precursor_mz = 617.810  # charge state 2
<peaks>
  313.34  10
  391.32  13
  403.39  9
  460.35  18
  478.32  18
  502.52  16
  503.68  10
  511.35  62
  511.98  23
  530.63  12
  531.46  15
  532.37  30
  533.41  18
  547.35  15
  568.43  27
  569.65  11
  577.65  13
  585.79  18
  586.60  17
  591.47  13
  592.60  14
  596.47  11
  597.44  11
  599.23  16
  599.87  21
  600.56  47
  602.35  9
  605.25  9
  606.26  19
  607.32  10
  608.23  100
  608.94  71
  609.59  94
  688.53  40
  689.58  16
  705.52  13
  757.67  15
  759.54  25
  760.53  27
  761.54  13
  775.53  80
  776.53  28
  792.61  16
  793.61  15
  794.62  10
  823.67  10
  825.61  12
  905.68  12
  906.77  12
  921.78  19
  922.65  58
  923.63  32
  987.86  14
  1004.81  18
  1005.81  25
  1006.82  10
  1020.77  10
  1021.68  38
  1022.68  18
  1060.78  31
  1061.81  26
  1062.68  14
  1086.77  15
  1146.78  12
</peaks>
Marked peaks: y3 at 391.32 | y4 at 478.32 | y5 at 591.47 | y6 at 688.53 | y7 at 775.53 | y8 at 922.65 | y9 at 1021.68 | y9 2+ at 511.35 | y10 2+ at 568.43 | b3 at 313.34 | b4 at 460.35 | b5 at 547.35 | b10 at 1060.78 | precursor-H2O 2+ at 608.94 | y6 isotope at 689.58 | y7 isotope at 776.53 | y8 isotope at 923.63 | y9 isotope at 1022.68 | b10 isotope at 1061.81
What it could be:
1. VNVM[+15.9949]SPLSSER (prob. 0.99)
Modifications: oxidation on M4 | Theoretical neutral mass: 1233.6023 Da | Backbone bonds with an ion: 9 of 10 | Measured neutral mass: 1233.605 Da

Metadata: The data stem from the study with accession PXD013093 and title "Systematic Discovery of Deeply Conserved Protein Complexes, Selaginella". The specimen is from Selaginella moellendorffii. Sample conditions: run type: fraction series; material: green tissue; extract: native protein extract, size exclusion chromatography; fraction: SEC fraction 06. The digest was prepared with trypsin. Acquisition instrument: Orbitrap Fusion Lumos. Fragment tolerance: 0.5 m/z.